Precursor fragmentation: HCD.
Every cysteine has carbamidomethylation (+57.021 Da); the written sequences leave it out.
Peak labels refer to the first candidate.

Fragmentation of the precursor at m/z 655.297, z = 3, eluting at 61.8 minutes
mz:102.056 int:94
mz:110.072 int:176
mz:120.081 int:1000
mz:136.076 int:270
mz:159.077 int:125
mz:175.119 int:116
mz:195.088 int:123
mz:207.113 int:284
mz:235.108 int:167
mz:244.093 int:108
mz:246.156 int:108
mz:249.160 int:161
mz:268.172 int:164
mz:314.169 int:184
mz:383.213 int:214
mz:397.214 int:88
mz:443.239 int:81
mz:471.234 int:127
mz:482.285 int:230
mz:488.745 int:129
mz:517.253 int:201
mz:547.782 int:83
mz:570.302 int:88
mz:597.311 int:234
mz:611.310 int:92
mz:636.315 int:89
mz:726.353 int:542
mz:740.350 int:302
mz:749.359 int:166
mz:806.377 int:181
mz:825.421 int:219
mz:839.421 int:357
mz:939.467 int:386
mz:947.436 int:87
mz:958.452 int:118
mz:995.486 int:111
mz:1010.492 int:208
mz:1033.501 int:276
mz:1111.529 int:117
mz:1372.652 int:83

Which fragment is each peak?
102.056 (E immonium), 110.072 (H immonium), 120.081 (F immonium), 159.077 (internal AS), 175.119 (y1), 207.113 (a2), 235.108 (b2), 244.093 (internal DGA), 246.156 (y2), 383.213 (y3), 482.285 (y4), 597.311 (y5), 726.353 (y6), 825.421 (y7), 939.467 (y8), 1010.492 (y9), 1372.652 (y13)

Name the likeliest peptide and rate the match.
1) FSNDGASSSTANVEDVHAR | 0.99

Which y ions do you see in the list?
y1, y2, y3, y4, y5, y6, y7, y8, y9 and y13.

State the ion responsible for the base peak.
Peak at m/z 120.081, assigned F immonium: the immonium ion of phenylalanine.